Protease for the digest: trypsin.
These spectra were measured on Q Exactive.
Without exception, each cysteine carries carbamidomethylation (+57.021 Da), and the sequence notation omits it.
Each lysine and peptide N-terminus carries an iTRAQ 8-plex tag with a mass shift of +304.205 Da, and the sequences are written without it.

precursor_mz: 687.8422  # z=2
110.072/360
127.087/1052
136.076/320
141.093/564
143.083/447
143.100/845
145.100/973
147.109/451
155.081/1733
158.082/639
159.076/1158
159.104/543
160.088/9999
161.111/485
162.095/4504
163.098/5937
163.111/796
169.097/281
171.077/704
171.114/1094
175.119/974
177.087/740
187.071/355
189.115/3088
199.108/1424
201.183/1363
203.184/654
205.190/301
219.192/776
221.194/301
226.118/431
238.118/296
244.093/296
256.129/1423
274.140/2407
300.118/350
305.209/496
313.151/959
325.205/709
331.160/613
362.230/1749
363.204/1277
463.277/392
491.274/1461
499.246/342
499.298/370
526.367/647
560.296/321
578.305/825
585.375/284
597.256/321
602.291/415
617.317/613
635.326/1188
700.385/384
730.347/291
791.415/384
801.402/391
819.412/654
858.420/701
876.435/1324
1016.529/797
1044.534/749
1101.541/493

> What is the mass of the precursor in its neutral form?
Taking the proton mass 1.00728 off the m/z and then multiplying by 2 gives 1373.670 Da.

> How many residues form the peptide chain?
13 residues.

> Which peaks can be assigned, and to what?
y_2 +TG: 177.087
y_3 +P: 274.140
y_4 +G: 331.160
y_6 +PA: 499.246
b_1 +G: 362.230
b_2 +E: 491.274
b_3 +S: 578.305
b_4 +G: 635.326
b_6 +PS: 819.412
b_7 +G: 876.435
b_9 +PA: 1044.534
b_10 +G: 1101.541
y_2-H2O: 159.076
y_3-H2O: 256.129
y_4-H2O: 313.151
b_3-H2O: 560.296
b_4-H2O: 617.317
b_6-H2O: 801.402
b_7-H2O: 858.420
a_2: 463.277
a_6: 791.415
a_9: 1016.529
internal GPA: 226.118
whole tag: 305.209

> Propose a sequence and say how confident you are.
GESGPSGPAGPTG
ID confidence: 99%

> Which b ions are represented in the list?
b1, b2, b3, b4, b6, b7, b9 and b10.

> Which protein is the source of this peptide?
Collagen alpha-1(I) chain (COL1A1, P02452), residues 782 to 794.

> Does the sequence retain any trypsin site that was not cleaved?
Count: 0.